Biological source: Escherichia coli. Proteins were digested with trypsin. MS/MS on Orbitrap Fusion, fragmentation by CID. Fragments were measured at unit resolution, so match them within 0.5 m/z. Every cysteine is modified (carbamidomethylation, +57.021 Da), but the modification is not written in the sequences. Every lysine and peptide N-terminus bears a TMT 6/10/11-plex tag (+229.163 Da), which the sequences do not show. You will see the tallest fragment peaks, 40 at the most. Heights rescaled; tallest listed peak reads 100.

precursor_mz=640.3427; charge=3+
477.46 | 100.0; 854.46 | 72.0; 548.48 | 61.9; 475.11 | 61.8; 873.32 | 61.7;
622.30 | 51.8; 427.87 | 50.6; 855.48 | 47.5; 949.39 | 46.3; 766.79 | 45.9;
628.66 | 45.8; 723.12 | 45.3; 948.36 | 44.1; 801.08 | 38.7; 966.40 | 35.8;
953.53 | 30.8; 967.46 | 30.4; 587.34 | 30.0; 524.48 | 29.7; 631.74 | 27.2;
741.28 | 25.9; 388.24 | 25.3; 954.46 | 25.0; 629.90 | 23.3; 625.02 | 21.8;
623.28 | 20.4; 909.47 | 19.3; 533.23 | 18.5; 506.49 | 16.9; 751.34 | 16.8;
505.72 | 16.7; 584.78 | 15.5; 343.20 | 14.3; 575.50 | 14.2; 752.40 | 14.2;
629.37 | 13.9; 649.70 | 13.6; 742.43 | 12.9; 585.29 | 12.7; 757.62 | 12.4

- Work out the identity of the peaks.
  y3 at 388.24, y4 at 475.11, b8 2+ at 505.72, y10 2+ at 533.23, b10 2+ at 584.78, b3 at 587.34, y5 at 622.30, y5 isotope at 623.28, b11 2+ at 649.70, b12 2+ at 723.12, b5 at 741.28, b5 isotope at 742.43, y6 at 751.34, b13 2+ at 766.79, b6 at 854.46, b6 isotope at 855.48, b15 2+ at 873.32, y8 at 909.47, b7 at 953.53, y9 at 966.40

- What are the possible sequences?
  #1 DIEPGLVGGTEFSNVR (near certain)

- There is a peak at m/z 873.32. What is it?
  m/z 873.32 is labelled b15 2+, which refers to the first 15 residues (DIEPGLVGGTEFSNV), charge 2+.

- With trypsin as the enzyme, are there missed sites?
  Zero missed sites.

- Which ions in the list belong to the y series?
  y3, y4, y5, y6, y8, y9 and y10.